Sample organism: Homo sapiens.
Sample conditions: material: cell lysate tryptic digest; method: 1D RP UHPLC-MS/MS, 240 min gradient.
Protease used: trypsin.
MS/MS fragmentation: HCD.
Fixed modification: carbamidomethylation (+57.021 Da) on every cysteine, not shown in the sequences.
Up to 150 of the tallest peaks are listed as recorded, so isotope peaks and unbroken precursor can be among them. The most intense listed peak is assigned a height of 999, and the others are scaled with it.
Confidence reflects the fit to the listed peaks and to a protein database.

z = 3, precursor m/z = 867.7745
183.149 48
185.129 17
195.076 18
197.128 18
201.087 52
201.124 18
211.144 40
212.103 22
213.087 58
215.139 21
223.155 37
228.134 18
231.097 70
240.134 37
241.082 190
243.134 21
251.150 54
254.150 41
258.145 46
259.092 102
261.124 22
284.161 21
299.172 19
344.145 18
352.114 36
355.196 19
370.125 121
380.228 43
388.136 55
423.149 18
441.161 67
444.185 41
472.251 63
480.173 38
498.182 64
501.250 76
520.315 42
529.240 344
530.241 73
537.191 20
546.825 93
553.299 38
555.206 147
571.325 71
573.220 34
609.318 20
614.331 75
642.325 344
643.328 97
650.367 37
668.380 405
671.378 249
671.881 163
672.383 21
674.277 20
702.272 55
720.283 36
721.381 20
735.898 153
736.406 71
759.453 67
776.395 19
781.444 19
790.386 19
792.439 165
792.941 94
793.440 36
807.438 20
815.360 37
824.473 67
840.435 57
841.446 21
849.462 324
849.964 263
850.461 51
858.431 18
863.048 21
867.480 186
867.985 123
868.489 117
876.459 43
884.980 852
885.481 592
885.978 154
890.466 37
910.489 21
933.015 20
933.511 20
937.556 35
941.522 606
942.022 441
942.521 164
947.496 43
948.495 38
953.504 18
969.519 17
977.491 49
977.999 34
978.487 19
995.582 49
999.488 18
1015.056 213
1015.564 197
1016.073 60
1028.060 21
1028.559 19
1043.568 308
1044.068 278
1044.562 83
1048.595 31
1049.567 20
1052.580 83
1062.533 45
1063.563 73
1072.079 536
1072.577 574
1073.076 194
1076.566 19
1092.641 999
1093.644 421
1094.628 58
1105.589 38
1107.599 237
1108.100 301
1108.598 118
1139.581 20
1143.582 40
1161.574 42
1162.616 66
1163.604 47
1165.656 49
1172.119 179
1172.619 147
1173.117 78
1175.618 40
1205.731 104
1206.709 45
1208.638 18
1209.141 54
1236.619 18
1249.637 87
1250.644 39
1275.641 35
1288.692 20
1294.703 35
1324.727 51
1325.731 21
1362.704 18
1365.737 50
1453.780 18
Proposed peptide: EEEAGGFIANLEPVSLADREVISR
Reliability: 99%
Other possibilities: none in contention
Mods: none
Elemental formula: C112H181N31O40
Cleavages seen: 12 of 23
Protein: Exosome complex component RRP4 (EXOSC2, Q13868)
Taxon: Homo sapiens
Peaks accounted for: 185.129 int IA | 197.128 int PV | 201.087 int EA | 201.124 int SL | 215.139 int LE-CO | 228.134 int NL | 231.097 a2 | 241.082 b2-H2O | 243.134 int LE | 259.092 b2 | 284.161 int PVS | 299.172 int IAN | 370.125 b3-H2O | 380.228 y6^2+ | 388.136 b3 | 441.161 b4-H2O | 498.182 b5-H2O | 555.206 b6-H2O | 573.220 b6 | 671.378 y12^2+ | 671.881 y12^2+ isotope | 672.383 y12^2+ 2nd isotope | 702.272 b7-H2O | 720.283 b7 | 735.898 y13^2+ | 736.406 y13^2+ isotope | 759.453 y6 | 792.439 y14^2+ | 792.941 y14^2+ isotope | 793.440 y14^2+ 2nd isotope | 815.360 b8-H2O | 849.462 y15^2+ | 849.964 y15^2+ isotope | 850.461 y15^2+ 2nd isotope | 884.980 y16^2+ | 885.481 y16^2+ isotope | 885.978 y16^2+ 2nd isotope | 933.015 y17-NH3^2+ | 933.511 y17-NH3^2+ isotope | 941.522 y17^2+ | 942.022 y17^2+ isotope | 942.521 y17^2+ 2nd isotope | 1015.056 y18^2+ | 1015.564 y18^2+ isotope | 1016.073 y18^2+ 2nd isotope | 1043.568 y19^2+ | 1044.068 y19^2+ isotope | 1044.562 y19^2+ 2nd isotope | 1063.563 y20-NH3^2+ | 1072.079 y20^2+ | 1072.577 y20^2+ isotope | 1073.076 y20^2+ 2nd isotope | 1107.599 y21^2+ | 1108.100 y21^2+ isotope | 1108.598 y21^2+ 2nd isotope | 1161.574 b22-H2O^2+ | 1163.604 y22-NH3^2+ | 1172.119 y22^2+ | 1172.619 y22^2+ isotope | 1173.117 y22^2+ 2nd isotope | 1324.727 y12-NH3 | 1325.731 y12-NH3 isotope